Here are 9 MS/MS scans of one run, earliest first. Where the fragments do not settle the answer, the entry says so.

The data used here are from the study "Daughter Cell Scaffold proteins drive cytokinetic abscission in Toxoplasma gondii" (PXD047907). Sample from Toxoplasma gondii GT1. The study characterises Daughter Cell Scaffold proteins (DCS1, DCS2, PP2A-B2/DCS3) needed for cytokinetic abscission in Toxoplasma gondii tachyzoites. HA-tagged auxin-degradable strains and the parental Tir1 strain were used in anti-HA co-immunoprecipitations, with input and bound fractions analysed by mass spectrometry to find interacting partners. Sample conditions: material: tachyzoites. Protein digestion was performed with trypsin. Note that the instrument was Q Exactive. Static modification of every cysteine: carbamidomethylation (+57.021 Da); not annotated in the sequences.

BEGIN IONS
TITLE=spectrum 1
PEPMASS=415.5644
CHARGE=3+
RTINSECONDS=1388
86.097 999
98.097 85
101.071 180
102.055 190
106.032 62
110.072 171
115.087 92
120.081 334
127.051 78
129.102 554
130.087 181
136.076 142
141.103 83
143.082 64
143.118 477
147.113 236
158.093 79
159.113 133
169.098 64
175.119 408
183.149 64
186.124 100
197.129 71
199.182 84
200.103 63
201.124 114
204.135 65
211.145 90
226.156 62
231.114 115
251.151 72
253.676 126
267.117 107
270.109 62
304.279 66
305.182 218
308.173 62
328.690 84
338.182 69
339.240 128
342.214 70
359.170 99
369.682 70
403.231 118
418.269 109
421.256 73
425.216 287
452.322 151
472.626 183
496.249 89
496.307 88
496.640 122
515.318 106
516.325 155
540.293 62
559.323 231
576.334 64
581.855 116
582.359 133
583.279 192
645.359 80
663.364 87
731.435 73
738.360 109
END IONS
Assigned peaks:
| m/z | ion |
|---|---|
| 175.119 | y1 |
| 338.182 | y2 |
| 425.216 | y3 |
| 496.249 | y4 |
| 583.279 | y5 |
| 421.256 | b4 |
| 158.093 | y1-NH3 |
| 516.325 | b5-H2O |
| 199.182 | a2 |
| 308.173 | internal LHG |
| 86.097 | Imm-L/I |
| 101.071 | Imm-Q |
| 110.072 | Imm-H |
| 136.076 | Imm-Y |
Proposed sequence: LLHGLQSASYR [strong]
Modifications: none
Calculated mass: 1243.6673 Da
Mass error: +3.2 ppm
Share of listed intensity explained: 32%
Protein match: HECT-type E3 ubiquitin transferase (TGGT1_295710, S7UJ61)
Neutral mass: 1243.671 Da
Stretches of unproven order: L1-G4, L5-Q6

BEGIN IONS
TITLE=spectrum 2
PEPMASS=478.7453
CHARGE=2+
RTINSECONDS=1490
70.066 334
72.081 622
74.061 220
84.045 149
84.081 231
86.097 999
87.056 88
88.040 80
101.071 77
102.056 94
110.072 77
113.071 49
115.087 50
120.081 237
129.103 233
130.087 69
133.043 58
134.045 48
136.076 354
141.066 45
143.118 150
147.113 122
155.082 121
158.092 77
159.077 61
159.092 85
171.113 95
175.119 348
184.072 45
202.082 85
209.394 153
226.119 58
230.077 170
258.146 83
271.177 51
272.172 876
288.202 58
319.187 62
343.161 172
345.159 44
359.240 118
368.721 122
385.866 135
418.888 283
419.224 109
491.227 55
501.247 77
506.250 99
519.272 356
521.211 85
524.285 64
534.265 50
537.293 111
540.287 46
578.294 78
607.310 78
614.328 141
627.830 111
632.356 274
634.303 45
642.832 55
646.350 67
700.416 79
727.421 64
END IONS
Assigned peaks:
| m/z | ion |
|---|---|
| 175.119 | y1 |
| 272.172 | y2 |
| 501.247 | y4 |
| 614.328 | y5 |
| 230.077 | b2 |
| 343.161 | b3 |
| 158.092 | y1-NH3 |
| 87.056 | a1 |
| 202.082 | a2 |
| 70.066 | Imm-P |
| 86.097 | Imm-L/I |
| 88.040 | Imm-D |
Proposed sequence: NDLLNDPR [moderate]
Neutral mass: 955.476 Da

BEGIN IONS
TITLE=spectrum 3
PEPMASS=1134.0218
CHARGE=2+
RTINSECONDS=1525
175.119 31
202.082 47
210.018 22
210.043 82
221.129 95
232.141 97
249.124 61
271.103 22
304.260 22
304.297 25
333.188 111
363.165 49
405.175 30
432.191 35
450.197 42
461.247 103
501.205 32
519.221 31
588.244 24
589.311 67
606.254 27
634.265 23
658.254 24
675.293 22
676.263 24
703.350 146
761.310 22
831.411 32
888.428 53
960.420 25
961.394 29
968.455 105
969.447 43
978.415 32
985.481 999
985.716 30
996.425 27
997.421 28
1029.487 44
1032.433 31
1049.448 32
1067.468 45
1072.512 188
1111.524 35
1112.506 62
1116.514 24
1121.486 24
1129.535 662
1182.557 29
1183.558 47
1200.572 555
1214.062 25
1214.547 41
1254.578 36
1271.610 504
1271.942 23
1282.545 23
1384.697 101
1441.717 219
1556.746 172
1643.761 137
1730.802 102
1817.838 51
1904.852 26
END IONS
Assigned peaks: -
Proposed sequence: no confident match
Neutral mass: 2266.029 Da

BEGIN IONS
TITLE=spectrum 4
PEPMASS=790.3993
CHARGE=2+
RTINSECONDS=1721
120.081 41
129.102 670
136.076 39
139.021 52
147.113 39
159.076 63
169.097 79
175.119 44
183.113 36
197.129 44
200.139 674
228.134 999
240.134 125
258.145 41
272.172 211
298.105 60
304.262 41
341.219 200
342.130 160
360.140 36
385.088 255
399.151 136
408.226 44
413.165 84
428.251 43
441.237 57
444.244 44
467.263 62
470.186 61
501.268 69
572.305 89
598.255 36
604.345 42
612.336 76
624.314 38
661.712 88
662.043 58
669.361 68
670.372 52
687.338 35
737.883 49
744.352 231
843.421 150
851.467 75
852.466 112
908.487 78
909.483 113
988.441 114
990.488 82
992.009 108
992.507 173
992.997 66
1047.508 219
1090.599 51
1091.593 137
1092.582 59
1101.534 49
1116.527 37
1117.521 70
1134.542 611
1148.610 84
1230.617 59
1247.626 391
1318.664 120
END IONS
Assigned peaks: -
Proposed sequence: no peptide assigned
Neutral mass: 1578.784 Da

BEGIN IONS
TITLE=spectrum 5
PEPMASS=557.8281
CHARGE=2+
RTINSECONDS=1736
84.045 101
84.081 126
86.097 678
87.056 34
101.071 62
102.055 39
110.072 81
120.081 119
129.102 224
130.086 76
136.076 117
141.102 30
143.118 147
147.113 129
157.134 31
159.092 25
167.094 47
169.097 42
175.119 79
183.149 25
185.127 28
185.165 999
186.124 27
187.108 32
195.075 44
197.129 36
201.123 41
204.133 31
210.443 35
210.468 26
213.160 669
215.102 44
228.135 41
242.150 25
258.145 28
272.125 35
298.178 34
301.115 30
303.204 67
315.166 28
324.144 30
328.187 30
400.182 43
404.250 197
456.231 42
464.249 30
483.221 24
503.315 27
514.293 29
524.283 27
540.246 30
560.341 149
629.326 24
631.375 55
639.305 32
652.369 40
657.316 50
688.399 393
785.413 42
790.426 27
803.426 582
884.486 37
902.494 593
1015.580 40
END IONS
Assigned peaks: -
Proposed sequence: no confident match
Neutral mass: 1113.642 Da

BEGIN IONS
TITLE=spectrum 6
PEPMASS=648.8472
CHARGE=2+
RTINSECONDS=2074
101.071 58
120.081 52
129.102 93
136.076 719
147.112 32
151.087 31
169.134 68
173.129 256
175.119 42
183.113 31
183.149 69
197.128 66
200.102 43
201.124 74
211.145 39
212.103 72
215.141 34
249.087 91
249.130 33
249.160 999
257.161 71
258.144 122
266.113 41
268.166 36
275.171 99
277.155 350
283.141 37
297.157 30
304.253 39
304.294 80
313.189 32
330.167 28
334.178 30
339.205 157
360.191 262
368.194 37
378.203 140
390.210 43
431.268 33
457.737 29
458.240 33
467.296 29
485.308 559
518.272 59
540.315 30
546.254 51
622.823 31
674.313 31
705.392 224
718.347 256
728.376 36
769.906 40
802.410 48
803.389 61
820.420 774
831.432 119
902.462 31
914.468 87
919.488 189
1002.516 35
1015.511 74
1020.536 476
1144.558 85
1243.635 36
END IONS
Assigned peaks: -
Proposed sequence: no confident match
Neutral mass: 1295.680 Da

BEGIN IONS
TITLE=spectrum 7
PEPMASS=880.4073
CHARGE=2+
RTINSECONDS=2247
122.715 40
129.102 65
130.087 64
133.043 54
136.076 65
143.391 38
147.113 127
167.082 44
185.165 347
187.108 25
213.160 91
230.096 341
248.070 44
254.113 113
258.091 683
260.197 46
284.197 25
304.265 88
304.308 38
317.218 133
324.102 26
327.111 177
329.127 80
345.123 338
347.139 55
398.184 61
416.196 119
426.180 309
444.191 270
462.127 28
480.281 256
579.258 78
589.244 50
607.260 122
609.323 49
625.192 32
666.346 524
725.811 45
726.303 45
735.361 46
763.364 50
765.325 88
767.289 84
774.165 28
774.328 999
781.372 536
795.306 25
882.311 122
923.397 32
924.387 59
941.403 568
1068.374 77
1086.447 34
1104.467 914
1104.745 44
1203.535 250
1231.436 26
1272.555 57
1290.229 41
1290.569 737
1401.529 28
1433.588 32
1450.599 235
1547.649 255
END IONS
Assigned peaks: -
Proposed sequence: no reliable match
Neutral mass: 1758.800 Da

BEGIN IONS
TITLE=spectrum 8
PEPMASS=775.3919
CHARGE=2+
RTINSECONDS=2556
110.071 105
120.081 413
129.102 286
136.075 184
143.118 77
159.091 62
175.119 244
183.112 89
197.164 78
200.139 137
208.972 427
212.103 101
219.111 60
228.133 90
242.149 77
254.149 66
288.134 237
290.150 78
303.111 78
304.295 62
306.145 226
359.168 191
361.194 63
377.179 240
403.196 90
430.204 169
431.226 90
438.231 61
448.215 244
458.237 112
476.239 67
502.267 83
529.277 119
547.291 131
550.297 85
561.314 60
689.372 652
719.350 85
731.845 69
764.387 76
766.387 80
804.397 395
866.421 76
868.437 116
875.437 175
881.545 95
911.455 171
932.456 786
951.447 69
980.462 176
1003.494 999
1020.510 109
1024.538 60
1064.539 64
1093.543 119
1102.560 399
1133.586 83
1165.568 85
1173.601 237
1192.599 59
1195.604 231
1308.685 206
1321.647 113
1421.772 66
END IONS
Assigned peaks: -
Proposed sequence: unknown
Neutral mass: 1548.769 Da

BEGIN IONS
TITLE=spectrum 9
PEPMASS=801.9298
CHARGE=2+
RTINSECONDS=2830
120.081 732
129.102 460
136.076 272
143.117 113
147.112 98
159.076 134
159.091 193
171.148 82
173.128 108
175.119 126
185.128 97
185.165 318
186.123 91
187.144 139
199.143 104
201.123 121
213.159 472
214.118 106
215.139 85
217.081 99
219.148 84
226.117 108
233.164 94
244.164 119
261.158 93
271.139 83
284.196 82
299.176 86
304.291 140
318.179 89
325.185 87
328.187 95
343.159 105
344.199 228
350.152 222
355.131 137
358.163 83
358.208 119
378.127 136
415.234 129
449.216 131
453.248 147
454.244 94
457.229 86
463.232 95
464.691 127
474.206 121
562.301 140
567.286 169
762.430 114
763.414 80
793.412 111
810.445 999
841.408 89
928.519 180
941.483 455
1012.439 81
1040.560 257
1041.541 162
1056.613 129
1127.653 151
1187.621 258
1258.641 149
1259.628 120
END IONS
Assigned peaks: -
Proposed sequence: none found
Neutral mass: 1601.845 Da